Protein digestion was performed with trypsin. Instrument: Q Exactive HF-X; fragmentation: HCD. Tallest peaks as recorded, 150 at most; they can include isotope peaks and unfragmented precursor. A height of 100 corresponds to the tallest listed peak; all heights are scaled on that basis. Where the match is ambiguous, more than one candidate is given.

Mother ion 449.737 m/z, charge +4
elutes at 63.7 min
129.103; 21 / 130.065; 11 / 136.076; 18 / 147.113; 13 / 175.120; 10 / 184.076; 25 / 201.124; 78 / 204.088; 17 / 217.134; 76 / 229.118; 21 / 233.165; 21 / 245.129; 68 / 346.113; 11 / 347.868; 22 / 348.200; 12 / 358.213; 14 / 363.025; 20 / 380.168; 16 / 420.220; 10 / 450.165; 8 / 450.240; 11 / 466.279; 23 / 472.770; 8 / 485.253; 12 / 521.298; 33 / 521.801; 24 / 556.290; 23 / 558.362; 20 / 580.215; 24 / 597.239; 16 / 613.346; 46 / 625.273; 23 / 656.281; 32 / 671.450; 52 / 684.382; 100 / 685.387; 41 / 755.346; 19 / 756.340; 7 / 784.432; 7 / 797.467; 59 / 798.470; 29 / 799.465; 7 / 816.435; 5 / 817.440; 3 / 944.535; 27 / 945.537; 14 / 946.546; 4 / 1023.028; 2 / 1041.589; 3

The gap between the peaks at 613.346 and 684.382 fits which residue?
The difference is 71.036, which corresponds to alanine (A), residue mass 71.037.

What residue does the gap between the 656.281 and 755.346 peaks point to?
Subtraction gives 99.065, which matches the residue mass of valine (V) (99.068).

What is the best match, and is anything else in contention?
1. NQHFEVPFIAFYRK: 0.99

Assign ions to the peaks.
684.382 y5 | 201.124 int EV-CO | 217.134 int PF-CO | 245.129 int PF | 797.467 y6 | 613.346 y4 | 685.387 y5 iso1 | 521.298 y8 2+ | 656.281 b5 | 798.470 y6 iso1 | 944.535 y7 | 521.801 y8 2+ iso1 | 466.279 y3 | 347.868 y8 3+ | 129.103 y1-H2O | 229.118 int EV | 755.346 b6 | 136.076 Y immonium | 380.168 b3 | 945.537 y7 iso1 | 358.213 int PFI | 147.113 y1 | 348.200 y8 3+ iso1 | 472.770 y7 2+ | 946.546 y7 iso2 | 1041.589 y8